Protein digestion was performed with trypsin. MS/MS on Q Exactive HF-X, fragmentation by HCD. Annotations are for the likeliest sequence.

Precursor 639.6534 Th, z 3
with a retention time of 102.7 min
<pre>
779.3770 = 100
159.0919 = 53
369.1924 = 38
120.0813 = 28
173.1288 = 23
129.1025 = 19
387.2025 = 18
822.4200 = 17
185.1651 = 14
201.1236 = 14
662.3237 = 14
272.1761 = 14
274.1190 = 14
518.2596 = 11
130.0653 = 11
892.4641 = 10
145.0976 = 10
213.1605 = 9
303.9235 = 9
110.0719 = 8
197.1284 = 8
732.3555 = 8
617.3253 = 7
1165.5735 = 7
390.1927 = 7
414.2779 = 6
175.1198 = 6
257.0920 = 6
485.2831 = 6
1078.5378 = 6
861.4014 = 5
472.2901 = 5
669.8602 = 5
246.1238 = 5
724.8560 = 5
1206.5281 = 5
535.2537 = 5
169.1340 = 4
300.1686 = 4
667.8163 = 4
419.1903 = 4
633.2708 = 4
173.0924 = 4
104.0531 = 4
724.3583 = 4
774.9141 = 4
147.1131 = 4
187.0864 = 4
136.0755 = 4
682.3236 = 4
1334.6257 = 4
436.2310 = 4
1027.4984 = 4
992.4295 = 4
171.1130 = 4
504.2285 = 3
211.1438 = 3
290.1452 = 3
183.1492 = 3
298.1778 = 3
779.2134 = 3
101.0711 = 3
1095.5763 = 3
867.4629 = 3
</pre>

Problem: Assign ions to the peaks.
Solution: 104.0531 (imm. M) | 159.0919 (imm. W) | 175.1198 (y1) | 246.1238 (a2) | 274.1190 (b2) | 290.1452 (y2) | 419.1903 (y3) | 518.2596 (y4) | 617.3253 (y5) | 667.8163 (y11^2) | 724.3583 (y12^2) | 724.8560 (y12^2 13C) | 732.3555 (y6) | 822.4200 (y14^2) | 861.4014 (y7) | 992.4295 (y8) | 1206.5281 (y10) | 1334.6257 (y11)

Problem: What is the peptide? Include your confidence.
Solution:
* WSPVIKDVMEDVVEDR, probability 0.99
Probable second peptide in the scan: ISWIPFMQEK (2+, m/z 639.83): 147.1131 (y1) | 201.1236 (b2) | 387.2025 (b3) | 535.2537 (y4) | 682.3236 (y5) | 779.3770 (y6) | 892.4641 (y7) | 1078.5378 (y8) | 1165.5735 (y9)